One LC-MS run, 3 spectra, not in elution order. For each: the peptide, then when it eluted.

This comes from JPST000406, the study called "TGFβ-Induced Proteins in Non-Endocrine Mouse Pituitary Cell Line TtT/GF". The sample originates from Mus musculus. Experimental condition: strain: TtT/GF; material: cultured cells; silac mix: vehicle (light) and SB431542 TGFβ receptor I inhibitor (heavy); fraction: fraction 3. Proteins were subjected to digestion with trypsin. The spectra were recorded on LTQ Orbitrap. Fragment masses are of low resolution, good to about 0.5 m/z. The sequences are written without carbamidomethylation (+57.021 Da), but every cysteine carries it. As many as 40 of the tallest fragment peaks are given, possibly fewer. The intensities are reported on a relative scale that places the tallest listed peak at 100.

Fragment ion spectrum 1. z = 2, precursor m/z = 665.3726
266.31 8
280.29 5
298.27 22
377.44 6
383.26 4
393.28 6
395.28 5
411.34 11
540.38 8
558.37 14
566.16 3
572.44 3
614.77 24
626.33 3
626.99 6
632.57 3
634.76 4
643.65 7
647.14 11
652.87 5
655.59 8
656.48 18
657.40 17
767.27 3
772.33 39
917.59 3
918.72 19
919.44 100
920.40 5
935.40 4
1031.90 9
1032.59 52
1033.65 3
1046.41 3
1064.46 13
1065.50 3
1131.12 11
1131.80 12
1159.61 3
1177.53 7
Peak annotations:
  266.31 y2 +IK[Label:13C(6)]
  395.28 y3 +E
  772.33 y6 +DVY
  919.44 y7 +F
  1032.59 y8 +L
  1131.80 y9 +V
  614.77 y10^2+ +P
  298.27 b3 +TPV
  411.34 b4 +L
  935.40 b8
  1064.46 b9 +E
  1177.53 b10 +I
  280.29 b3-H2O
  393.28 b4-H2O
  917.59 b8-H2O
  1046.41 b9-H2O
  1159.61 b10-H2O
  383.26 a4
  540.38 b5-H2O or y4-H2O
  558.37 y4 or b5
  656.48 precursor-H2O^2+
  920.40 y7 isotope
  1033.65 y8 isotope
  1065.50 b9 isotope
First choice: TPVLFDVYEIK[Label:13C(6)] 0.99
Elution time: 75.4 minutes

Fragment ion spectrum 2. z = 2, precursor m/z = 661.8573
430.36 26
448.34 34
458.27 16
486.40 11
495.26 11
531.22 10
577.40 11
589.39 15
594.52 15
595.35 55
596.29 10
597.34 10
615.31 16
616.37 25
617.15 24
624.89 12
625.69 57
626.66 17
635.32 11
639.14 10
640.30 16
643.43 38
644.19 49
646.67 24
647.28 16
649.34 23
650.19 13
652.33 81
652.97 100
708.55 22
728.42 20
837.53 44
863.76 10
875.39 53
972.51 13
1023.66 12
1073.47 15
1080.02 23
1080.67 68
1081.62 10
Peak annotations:
  448.34 y4
  595.35 y5 +F
  708.55 y6 +L
  837.53 y7 +E
  1023.66 y8 +W
  1080.67 y9 +G
  486.40 b4
  615.31 b5 +E
  728.42 b6 +L
  875.39 b7 +F
  972.51 b8 +P
  1073.47 b9 +T
  430.36 y4-H2O
  577.40 y5-H2O
  458.27 a4
  652.97 precursor-H2O^2+
  596.29 y5 isotope
  1081.62 y9 isotope
First choice: LEGWELFPTPK[Label:13C(6)] 0.99
Elution time: 76.1 minutes

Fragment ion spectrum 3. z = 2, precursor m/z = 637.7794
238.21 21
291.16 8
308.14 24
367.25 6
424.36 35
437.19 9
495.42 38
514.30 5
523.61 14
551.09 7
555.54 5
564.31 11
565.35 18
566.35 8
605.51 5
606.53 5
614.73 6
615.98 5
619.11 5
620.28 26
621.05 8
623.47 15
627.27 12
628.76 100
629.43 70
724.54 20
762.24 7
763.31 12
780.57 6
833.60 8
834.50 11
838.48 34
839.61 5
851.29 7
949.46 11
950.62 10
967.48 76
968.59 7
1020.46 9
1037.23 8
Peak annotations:
  238.21 y2 +GR[Label:13C(6)]
  367.25 y3 +E
  424.36 y4 +G
  495.42 y5 +A
  623.47 y6 +Q
  724.54 y7 +T
  838.48 y8 +N
  967.48 y9 +E
  564.31 y10^2+ +C
  308.14 b2 +FC
  437.19 b3 +E
  551.09 b4 +N
  780.57 b6 +TQ
  851.29 b7 +A
  1037.23 b9 +GE
  605.51 y6-H2O
  606.53 y6-NH3
  949.46 y9-H2O
  291.16 b2-NH3
  762.24 b6-H2O
  763.31 b6-NH3
  834.50 b7-NH3
  1020.46 b9-NH3
  628.76 precursor-H2O^2+
  839.61 y8 isotope
  968.59 y9 isotope
First choice: FCENTQAGEGR[Label:13C(6)] 0.99
Elution time: 18.9 minutes